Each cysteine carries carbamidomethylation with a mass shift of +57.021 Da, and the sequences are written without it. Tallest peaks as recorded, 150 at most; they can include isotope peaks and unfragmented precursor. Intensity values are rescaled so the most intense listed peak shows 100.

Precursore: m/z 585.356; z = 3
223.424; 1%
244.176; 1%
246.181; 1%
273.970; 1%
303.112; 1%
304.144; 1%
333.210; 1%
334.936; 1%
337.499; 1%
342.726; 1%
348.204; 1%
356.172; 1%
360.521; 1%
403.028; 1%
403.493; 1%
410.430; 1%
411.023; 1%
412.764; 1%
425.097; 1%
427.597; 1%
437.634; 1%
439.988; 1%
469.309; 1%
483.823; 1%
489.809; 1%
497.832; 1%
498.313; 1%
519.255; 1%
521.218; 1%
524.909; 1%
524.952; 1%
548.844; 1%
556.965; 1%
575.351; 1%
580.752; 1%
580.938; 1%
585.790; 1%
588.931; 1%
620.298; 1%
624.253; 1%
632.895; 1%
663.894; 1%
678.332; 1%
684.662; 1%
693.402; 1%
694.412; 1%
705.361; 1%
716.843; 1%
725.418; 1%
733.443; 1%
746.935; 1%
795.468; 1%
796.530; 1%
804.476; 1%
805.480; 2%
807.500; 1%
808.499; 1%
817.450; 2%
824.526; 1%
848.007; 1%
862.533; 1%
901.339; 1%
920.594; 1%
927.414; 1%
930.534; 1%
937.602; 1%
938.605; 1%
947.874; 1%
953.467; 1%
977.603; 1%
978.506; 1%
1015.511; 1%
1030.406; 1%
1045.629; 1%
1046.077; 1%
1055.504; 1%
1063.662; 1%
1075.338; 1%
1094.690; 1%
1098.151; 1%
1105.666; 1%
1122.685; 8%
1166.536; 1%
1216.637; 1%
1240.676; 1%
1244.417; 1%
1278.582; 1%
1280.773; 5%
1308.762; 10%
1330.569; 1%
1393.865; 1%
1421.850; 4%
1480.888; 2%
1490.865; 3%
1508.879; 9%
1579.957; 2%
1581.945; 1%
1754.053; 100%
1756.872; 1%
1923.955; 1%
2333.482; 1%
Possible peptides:
  RRVIWLIGQWISVK: 90%
Mods: none | Chemical formula: C84H136N24O17 | Monoisotopic mass: 1753.0515 Da | Bond coverage: 7 of 13 | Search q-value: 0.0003 | Protein: Importin-11 (Ipo11, Q8K2V6) | Taxon: Mus musculus | Measured neutral mass: 1753.046 Da
Assigned peaks: 1754.05 is p; 1308.76 is b10; 1508.88 is b12; 1122.69 is b9; 1280.77 is a10; 1421.85 is b11; 1490.87 is b12-18; 1579.96 is y13-18; 817.45 is y7; 1480.89 is a12; 1094.69 is a9; 333.21 is y3; 412.76 is b6^2+; 796.53 is a6; 694.41 is b5-17; 804.48 is b13^2+; 795.47 is b13-18^2+; 824.53 is b6; 246.18 is y2; 1105.67 is b9-17; 807.50 is b6-17; 469.31 is b7^2+; 977.60 is b8-17; 930.53 is y8; 938.61 is b7 isotope; 937.60 is b7

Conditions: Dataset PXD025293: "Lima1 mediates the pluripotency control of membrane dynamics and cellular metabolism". Source organism: Mus musculus. Experimental condition: treatment: proximity-dependent biotinylation of Lima1 interactors; extract: anti-biotin antibody enrichment of biotinylated peptides. Protease for the digest: trypsin. The mass spectrometer used for acquisition was timsTOF Pro. Charge deconvolution was applied to those fragments whose charge was readable.